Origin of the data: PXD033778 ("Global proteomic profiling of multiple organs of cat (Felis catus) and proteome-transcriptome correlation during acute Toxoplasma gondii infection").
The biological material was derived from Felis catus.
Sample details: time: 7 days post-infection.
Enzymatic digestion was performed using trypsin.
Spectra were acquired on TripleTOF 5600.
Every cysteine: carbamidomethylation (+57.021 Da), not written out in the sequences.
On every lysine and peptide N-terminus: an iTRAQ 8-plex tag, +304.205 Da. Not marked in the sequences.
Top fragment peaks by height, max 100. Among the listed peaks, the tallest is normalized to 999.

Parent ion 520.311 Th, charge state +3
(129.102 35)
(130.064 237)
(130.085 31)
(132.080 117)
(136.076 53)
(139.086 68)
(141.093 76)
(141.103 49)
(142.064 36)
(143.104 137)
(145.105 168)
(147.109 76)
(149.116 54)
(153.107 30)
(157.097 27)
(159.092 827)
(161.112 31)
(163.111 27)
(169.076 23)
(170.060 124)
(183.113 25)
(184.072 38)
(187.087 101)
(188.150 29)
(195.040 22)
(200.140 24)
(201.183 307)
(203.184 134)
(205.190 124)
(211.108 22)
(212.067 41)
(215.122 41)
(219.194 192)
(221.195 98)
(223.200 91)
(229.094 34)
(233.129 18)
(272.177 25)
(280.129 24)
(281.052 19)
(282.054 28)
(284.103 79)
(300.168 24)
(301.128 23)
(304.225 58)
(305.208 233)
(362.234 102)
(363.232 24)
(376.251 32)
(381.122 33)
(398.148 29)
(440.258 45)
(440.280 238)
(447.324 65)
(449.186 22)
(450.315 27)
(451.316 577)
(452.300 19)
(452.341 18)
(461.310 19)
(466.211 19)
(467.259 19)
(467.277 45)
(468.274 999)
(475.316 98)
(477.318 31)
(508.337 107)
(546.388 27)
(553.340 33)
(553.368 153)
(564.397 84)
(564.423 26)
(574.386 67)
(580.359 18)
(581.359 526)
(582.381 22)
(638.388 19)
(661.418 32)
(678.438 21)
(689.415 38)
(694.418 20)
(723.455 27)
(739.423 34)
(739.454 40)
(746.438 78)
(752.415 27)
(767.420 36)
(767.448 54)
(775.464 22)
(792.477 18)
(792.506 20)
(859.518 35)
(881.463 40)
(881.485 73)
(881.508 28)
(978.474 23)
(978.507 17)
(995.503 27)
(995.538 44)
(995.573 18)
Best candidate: YLWNNIK [99%]
Elemental formula: C60[13C]14H115N17[15N]2O17 | Calculated mass: 1557.9129 Da | Backbone bonds with an ion: 6 of 6 | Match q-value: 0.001 | Precursor neutral mass: 1557.911 Da
Marked peaks:
468.274 → b1
159.092 → immonium W
451.316 → y1
581.359 → b2
440.280 → a1
553.368 → a2
564.397 → y2
881.485 → b4
767.448 → b3
136.076 → immonium Y
995.538 → b5
739.454 → a3
229.094 → internal NN
661.418 → y3-NH3
546.388 → y2-H2O
272.177 → internal LW-CO
300.168 → internal LW
301.128 → internal WN
775.464 → y4-NH3
678.438 → y3
792.477 → y4
978.507 → b5-NH3